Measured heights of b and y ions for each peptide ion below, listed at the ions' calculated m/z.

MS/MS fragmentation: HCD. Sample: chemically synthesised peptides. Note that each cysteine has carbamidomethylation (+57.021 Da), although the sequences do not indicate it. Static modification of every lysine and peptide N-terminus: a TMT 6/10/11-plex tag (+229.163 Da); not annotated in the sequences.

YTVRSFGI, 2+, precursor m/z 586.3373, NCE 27
132.10 30 y1
189.12 93 y2
336.19 24 y3
375.23 100 b4++
393.23 59 b1
418.75 69 b5++
492.28 43 b6++
494.28 23 b2
520.79 35 b7++
579.32 24 y5
593.35 35 b3
678.39 24 y6
779.44 44 y7

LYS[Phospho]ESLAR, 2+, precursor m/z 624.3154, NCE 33
175.12 100 y1
246.16 14 y2
343.25 50 b1
359.24 9 y3
446.27 46 y4
506.32 20 b2

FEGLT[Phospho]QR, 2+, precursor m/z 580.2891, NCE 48
175.12 100 y1
303.18 29 y2
377.24 44 b1
506.28 56 b2
563.30 84 b3
676.39 14 b4

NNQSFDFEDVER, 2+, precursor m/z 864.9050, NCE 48
175.12 100 y1
304.16 12 y2
344.21 36 b1
403.23 56 y3
458.26 26 b2
518.26 14 y4
586.31 22 b3
647.30 2 y5
673.35 14 b4
794.37 18 y6
820.42 3 b5
909.39 2 y7
935.44 20 b6